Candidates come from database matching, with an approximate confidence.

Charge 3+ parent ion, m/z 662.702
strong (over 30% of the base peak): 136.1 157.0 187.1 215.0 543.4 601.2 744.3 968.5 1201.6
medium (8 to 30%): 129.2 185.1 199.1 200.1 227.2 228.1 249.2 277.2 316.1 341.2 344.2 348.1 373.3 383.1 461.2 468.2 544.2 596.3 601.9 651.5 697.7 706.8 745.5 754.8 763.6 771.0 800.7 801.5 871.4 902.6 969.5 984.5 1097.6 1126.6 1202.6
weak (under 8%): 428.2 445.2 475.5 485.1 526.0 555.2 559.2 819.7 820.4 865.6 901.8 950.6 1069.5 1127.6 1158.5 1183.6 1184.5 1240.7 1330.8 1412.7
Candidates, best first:
1) ALYLIATNGTPELQKPEK: 99%
Elemental formula: C90H148N22O28; Bond coverage: 10 of 17; Observed mass: 1985.084 Da; Order taken from the database: A1-L2, A6-T7, E12-K15, P16-K18
Matched peaks:
mz,ion
187.1,y3++
136.1,immonium Y
968.5,y8
157.0,a2
601.2,y16+++
185.1,b2
373.3,y3
871.4,y7
969.5,y8 iso1
348.1,b3
706.8,y13++
763.6,y14++
461.2,b4
1126.6,y10
1097.6,b11-H2O
754.8,y14-NH3++ or y14-H2O++
901.8,y16++
1127.6,y10 iso1
1240.7,y11
1069.5,y9
950.6,y8-H2O
1412.7,y13

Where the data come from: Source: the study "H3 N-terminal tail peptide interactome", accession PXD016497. Sampled organism(s): Xenopus laevis. Experimental condition: material: egg extract; extract: biotinylated H3.3 N-terminal tail peptide pull-down, streptavidin beads. Digestion enzyme: trypsin. The measurements used Orbitrap Fusion as the mass spectrometer and HCD for fragmentation. Fragments were measured at unit resolution, so match them within 0.5 m/z.